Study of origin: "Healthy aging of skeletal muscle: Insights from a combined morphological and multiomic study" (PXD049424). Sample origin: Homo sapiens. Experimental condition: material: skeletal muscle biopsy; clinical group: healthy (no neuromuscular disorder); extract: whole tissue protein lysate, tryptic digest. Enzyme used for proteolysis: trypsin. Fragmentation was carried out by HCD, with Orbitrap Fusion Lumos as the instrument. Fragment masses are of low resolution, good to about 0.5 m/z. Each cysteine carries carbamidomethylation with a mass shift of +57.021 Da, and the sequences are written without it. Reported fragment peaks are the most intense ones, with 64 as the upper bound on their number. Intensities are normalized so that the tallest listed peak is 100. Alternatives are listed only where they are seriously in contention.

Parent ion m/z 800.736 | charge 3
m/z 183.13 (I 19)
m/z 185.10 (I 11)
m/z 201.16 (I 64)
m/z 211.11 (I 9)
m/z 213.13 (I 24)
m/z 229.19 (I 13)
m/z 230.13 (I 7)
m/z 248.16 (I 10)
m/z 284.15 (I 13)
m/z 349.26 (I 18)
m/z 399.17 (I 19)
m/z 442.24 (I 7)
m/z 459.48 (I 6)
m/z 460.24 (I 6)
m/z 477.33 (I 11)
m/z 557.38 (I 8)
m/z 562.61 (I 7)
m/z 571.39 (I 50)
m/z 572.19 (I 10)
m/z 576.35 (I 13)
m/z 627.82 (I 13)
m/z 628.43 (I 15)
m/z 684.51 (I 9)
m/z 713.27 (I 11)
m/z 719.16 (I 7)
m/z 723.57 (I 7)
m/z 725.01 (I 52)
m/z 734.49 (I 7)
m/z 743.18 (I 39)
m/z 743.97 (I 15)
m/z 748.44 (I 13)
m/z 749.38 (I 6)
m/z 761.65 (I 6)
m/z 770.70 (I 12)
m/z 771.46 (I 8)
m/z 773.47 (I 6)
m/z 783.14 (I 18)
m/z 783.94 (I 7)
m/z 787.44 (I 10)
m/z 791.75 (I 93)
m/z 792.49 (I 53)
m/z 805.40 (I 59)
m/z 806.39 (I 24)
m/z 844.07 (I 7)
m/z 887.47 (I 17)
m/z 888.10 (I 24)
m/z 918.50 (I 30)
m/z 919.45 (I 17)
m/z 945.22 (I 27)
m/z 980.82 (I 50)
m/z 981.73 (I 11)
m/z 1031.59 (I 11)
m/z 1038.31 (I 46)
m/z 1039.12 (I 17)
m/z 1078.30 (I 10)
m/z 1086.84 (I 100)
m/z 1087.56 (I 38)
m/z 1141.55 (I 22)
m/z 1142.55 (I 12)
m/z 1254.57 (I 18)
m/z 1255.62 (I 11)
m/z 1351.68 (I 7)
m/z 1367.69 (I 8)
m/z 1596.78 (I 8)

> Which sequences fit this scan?
EVPDADSLQREEIIGGDVQTTK [0.99]

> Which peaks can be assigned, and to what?
a2 (201.16); b2-H2O (211.11); b2 (229.19); y2 (248.16); y3 (349.26); y4 (477.33); y5 (576.35); y13(2+) (723.57); y20(3+) (725.01); y7 (748.44); y7 isotope (749.38); y14(2+) or y8-H2O (787.44); y8 (805.40); y8 isotope (806.39); y15(2+) (844.07); y16(2+) (887.47); y9 (918.50); y9 isotope (919.45); y17(2+) (945.22); y18(2+) (980.82); y10 (1031.59); y19(2+) (1038.31); y20(2+) (1086.84); b12-H2O (1351.68)

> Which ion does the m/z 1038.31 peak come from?
m/z 1038.31 is identified as y19(2+), representing the last 19 residues (DADSLQREEIIGGDVQTTK), charge 2+.

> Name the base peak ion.
Peak m/z 1086.84 -> y20(2+): the last 20 residues (PDADSLQREEIIGGDVQTTK), charge 2+.